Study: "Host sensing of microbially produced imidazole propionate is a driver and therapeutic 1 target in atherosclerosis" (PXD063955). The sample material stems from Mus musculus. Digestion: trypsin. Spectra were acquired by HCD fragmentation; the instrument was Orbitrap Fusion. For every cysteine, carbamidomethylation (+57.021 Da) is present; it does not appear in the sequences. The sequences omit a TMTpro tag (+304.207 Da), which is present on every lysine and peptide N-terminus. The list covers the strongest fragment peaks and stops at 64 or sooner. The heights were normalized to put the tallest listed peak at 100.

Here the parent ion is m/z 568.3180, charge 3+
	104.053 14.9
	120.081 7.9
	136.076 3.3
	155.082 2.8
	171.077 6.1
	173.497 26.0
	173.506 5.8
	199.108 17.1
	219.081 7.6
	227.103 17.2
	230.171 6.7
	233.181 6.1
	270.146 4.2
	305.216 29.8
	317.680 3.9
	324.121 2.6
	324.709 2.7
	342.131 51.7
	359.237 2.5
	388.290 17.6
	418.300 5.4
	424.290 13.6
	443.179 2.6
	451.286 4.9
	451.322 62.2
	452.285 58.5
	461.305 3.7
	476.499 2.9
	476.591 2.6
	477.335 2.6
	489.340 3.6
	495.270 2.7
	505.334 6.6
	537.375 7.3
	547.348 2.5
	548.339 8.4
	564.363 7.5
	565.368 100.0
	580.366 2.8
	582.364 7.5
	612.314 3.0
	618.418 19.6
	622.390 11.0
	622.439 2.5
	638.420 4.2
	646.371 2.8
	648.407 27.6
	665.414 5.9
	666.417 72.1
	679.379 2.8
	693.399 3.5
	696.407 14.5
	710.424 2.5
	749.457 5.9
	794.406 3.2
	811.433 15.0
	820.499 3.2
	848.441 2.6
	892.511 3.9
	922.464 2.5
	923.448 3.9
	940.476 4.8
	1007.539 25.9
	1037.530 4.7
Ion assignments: y1 at 451.322; y3 at 696.407; y4 at 811.433; y5 at 940.476; y6 at 1037.530; b1 at 452.285; b2 at 565.368; b3 at 666.417; b5 at 892.511; b6 at 1007.539; y2-NH3 at 548.339; y3-NH3 at 679.379; y4-NH3 at 794.406; y5-H2O at 922.464; y5-NH3 at 923.448; b3-H2O at 648.407; a1 at 424.290; a2 at 537.375; a3 at 638.420; int. TP at 199.108; int. PE at 227.103; int. PED-H2O at 324.121; int. PED at 342.131; int. TPED at 443.179; imm. M at 104.053; imm. F at 120.081; cleaved tag at 305.216
Proposed sequence: FITPEDMNK (99%)
Matched intensity: 73%
Measured neutral mass: 1701.932 Da